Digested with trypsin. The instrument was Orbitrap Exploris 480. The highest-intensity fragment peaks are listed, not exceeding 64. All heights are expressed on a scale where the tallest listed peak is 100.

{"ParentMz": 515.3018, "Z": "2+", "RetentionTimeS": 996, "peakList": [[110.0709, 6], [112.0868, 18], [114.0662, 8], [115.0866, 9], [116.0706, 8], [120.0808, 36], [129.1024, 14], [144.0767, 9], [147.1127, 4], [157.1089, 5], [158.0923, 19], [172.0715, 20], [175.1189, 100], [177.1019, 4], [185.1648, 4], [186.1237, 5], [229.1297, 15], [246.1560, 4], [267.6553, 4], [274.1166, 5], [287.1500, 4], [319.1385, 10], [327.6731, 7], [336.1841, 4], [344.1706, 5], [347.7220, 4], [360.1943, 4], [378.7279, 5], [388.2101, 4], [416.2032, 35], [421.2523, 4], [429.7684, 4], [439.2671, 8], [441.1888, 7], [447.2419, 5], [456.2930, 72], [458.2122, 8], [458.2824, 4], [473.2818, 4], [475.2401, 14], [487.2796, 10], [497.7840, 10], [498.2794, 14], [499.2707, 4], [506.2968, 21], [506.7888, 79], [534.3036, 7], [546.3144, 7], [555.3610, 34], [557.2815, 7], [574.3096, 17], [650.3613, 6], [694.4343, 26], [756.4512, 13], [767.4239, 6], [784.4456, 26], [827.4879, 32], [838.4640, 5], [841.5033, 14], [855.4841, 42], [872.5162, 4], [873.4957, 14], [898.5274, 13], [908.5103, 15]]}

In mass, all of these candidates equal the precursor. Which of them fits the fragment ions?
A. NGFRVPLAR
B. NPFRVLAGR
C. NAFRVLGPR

Best fit: A

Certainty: confident
Ion assignments: 175.12 (y1) | 506.79 (precursor-NH3++) | 456.29 (y4) | 855.48 (b8) | 120.08 (immonium F) | 555.36 (y5) | 827.49 (a8) | 694.43 (y6-NH3) | 784.45 (b7) | 506.30 (precursor-H2O++) | 172.07 (b2) | 158.09 (y1-NH3) | 112.09 (immonium R-NH3) | 574.31 (b5) | 229.13 (y2-NH3) | 475.24 (b4) | 841.50 (y7-NH3) | 756.45 (a7) | 898.53 (y8-NH3) | 319.14 (b3) | 144.08 (a2) | 439.27 (y4-NH3) | 458.21 (b4-NH3) | 546.31 (a5) | 327.67 (b6-NH3++) | 557.28 (b5-NH3) | 767.42 (b7-NH3) | 838.46 (b8-NH3) | 157.11 (y1-H2O) | 246.16 (y2) | 336.18 (b6++) | 429.77 (y7++) | 421.25 (y7-NH3++) | 458.28 (y8++) | 347.72 (y6-NH3++)